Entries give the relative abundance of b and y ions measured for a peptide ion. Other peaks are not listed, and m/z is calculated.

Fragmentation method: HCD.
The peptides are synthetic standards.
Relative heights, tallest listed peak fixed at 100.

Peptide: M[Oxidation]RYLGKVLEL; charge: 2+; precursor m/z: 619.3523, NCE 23
132.10  2 "y1"
261.14  11 "y2"
374.23  15 "y3"
383.21  4 "b6(2+)"
432.74  14 "b7(2+)"
473.30  4 "y4"
489.28  48 "b8(2+)"
553.80  100 "b9(2+)"
580.29  16 "b4"
637.31  6 "b5"
658.41  3 "y6"
765.41  21 "b6"
864.48  35 "b7"
977.56  23 "b8"

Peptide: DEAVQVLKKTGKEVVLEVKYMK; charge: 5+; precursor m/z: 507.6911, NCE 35
147.11  26 "y1"
245.08  100 "b2"
278.15  14 "y2"
285.16  4 "y4(2+)"
316.11  11 "b3"
334.69  35 "y5(2+)"
399.21  3 "y6(2+)"
441.22  28 "y3"
455.76  15 "y7(2+)"
455.93  3 "y11(3+)"
505.29  8 "y8(2+)"
551.32  6 "y14(3+)"
554.83  4 "y9(2+)"
569.31  24 "y4"
594.02  8 "y15(3+)"
619.35  6 "y10(2+)"
631.71  15 "y16(3+)"
664.74  26 "y17(3+)"
668.38  23 "y5"
683.39  5 "y11(2+)"
707.42  20 "y18(3+)"
740.44  5 "y19(3+)"
762.43  6 "y13(2+)"
797.42  30 "y6"
826.48  11 "y14(2+)"
890.52  8 "y15(2+)"
910.51  28 "y7"
947.07  5 "y16(2+)"
1009.58  11 "y8"
1108.64  6 "y9"

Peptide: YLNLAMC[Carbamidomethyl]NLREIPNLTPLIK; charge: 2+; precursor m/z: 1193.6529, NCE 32
147.11  13 "y1"
260.20  21 "y2"
277.15  8 "b2"
391.20  21 "b3"
470.33  100 "y4"
504.28  7 "b4"
571.38  14 "y5"
575.32  6 "b5"
684.47  5 "y6"
689.83  9 "b11(2+)"
895.56  26 "y8"
908.47  4 "b15(2+)"
942.02  5 "y16(2+)"
958.99  8 "b16(2+)"
998.56  6 "y17(2+)"
1007.52  10 "b17(2+)"
1055.58  6 "y18(2+)"
1112.12  5 "y19(2+)"
1378.66  10 "b11"
1491.74  55 "b12"
1702.84  6 "b14"
1815.92  7 "b15"
1883.02  6 "y16"
1916.97  40 "b16"

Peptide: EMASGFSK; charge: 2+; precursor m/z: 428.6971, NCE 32
147.11  19 "y1"
234.14  71 "y2"
261.09  6 "b2"
263.14  1 "y5(2+)"
298.66  2 "y6(2+)"
364.18  1 "y7(2+)"
381.21  18 "y3"
438.23  55 "y4"
525.27  88 "y5"
596.30  100 "y6"
727.34  6 "y7"

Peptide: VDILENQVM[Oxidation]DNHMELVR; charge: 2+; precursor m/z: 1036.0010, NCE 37
175.12  93 "y1"
215.10  72 "b2"
274.19  28 "y2"
328.19  100 "b3"
387.27  37 "y3"
441.27  18 "b4"
516.31  29 "y4"
570.31  17 "b5"
647.35  33 "y5"
684.36  14 "b6"
784.41  32 "y6"
898.46  95 "y7"
1013.48  46 "y8"
1160.52  17 "y9"

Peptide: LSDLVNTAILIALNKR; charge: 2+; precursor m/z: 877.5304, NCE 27
175.12  13 "y1"
201.12  5 "b2"
303.21  5 "y2"
316.15  43 "b3"
417.26  12 "y3"
429.23  34 "b4"
528.30  25 "b5"
530.34  16 "y4"
601.38  43 "y5"
613.88  14 "y11(2+)"
642.35  7 "b6"
663.42  15 "y12(2+)"
714.46  36 "y6"
719.96  26 "y13(2+)"
743.39  10 "b7"
777.47  20 "y14(2+)"
814.43  13 "b8"
820.99  14 "y15(2+)"
827.55  61 "y7"
927.51  13 "b9"
940.63  53 "y8"
1011.67  52 "y9"
1040.60  8 "b10"
1112.71  38 "y10"
1153.68  3 "b11"
1224.72  4 "b12"
1226.76  100 "y11"
1325.83  26 "y12"

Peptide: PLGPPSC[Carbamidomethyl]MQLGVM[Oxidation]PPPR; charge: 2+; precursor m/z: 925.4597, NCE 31
175.12  11 "y1"
211.14  9 "b2"
268.17  25 "b3"
365.22  6 "b4"
369.22  8 "y3"
466.28  78 "y4"
549.30  20 "b6"
613.31  8 "y5"
712.38  8 "y6"
743.35  7 "y13(2+)"
769.40  26 "y7"
791.88  100 "y14(2+)"
820.39  20 "y15(2+)"
882.49  11 "y8"
1010.55  11 "y9"
1141.59  19 "y10"
1237.61  7 "b12"
1301.62  9 "y11"
1388.65  7 "y12"
1485.70  25 "y13"

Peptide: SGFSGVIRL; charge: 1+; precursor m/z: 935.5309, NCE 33
288.20  53 "y2"
436.18  92 "b5"
535.25  100 "b6"
804.44  75 "b8"